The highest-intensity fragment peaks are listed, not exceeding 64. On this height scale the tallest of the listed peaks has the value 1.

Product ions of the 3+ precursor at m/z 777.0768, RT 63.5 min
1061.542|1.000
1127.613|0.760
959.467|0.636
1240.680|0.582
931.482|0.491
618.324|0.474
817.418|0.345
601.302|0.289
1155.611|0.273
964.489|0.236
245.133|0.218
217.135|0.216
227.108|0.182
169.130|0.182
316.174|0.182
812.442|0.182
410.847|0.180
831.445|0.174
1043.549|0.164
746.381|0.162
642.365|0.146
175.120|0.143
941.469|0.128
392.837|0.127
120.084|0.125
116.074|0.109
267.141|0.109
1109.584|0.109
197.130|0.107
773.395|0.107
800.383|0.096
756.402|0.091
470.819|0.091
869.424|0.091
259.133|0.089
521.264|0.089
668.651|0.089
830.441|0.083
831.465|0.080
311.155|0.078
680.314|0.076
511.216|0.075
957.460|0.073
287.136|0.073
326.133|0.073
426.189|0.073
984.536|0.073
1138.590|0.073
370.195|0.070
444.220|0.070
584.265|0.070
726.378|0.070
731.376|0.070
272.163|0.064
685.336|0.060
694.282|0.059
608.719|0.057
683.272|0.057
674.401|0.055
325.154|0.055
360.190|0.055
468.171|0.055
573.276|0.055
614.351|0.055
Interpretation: VSLRGETSEPVIPFAQPGSTTR
Reliability: 99%
PTMs: none; Molecular formula: C101H165N29O34; Calculated mass: 2328.2074 Da; Matched intensity: 43%; Bonds covered: 10 of 21; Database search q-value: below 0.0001; Source protein: Iron-sulfur cluster carrier protein (Cgl1123, Q8NRC9); Species: Corynebacterium glutamicum; Neutral mass: 2328.209 Da
Peak identities: 175.120 y1 | 521.264 y5 | 618.324 y6 | 746.381 y7 | 817.418 y8 | 964.489 y9 | 1061.542 y10 | 642.365 b6 | 830.441 b8 | 1155.611 b11 | 360.190 y3-NH3 | 601.302 y6-NH3 | 726.378 b7-NH3 | 941.469 b9-H2O | 1138.590 b11-NH3 | 1127.613 a11 | 197.130 PV internal | 444.220 RGET internal

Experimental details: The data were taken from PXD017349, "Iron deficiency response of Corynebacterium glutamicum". Source organism: Corynebacterium glutamicum ATCC 13032. The study examines how the soil bacterium Corynebacterium glutamicum adjusts its proteome to iron limitation during growth in glucose minimal medium. Wild-type cells were grown with regular (36 µM) or low (1 µM) iron in biological triplicates, with technical replicates, and harvested in late exponential phase. They were analysed by shotgun nanoLC-MS/MS and SWATH-MS quantification. Sample conditions: strain: ATCC 13032; genotype: wild type; material: cells; medium: glucose minimal medium; time: late exponential phase; treatment: regular iron; dose: 36 µM iron. Peptides were generated by digestion with trypsin. Tandem mass spectra were obtained on TripleTOF 6600.